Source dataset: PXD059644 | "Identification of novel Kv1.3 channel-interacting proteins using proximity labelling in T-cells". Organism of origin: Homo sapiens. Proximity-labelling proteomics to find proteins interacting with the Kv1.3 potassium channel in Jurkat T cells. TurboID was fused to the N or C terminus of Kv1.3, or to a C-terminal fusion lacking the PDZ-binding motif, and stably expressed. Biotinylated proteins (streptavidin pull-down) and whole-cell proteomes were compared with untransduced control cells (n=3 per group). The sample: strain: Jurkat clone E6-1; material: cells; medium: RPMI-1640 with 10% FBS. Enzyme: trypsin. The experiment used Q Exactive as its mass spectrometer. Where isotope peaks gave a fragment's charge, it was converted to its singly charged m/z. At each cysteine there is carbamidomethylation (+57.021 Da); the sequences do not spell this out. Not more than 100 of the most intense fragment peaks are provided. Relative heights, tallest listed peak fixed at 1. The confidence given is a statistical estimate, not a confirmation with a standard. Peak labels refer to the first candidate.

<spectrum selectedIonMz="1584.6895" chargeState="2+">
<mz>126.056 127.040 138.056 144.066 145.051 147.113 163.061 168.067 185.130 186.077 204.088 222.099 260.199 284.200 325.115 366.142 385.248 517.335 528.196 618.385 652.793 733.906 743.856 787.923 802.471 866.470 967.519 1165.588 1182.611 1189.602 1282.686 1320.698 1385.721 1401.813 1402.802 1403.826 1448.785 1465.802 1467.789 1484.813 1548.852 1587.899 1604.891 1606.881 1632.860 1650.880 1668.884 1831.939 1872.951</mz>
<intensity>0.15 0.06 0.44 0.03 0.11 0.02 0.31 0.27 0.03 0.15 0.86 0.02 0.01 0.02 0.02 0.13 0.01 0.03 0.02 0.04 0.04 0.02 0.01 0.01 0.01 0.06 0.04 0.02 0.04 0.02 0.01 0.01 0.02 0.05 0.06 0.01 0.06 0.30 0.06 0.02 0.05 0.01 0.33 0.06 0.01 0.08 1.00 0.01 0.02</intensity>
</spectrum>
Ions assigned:
  147.113 y1
  260.199 y2
  517.335 y5
  618.385 y6
  866.470 y8
  967.519 y9
  1182.611 y11
  185.130 b2
  284.200 b3
  385.248 b4
  802.471 y8-CH4SO
  1165.588 y11-NH3
  138.056 HexNAc fragment oxonium
  144.066 HexNAc fragment oxonium
  168.067 HexNAc-2H2O oxonium
  186.077 HexNAc-H2O oxonium
  204.088 HexNAc oxonium
  366.142 HexHexNAc oxonium
  528.196 Hex2HexNAc oxonium
  1465.802 Y0
  1668.884 Y1
Best hit: LAVTN(HexNAc2Hex8)TTM(ox)TGTVLK
Match confidence: 0.90
Other contenders: none
Theoretical neutral mass: 3167.3671 Da; Bond coverage: 9 of 13; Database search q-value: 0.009; Neutral mass: 3167.364 Da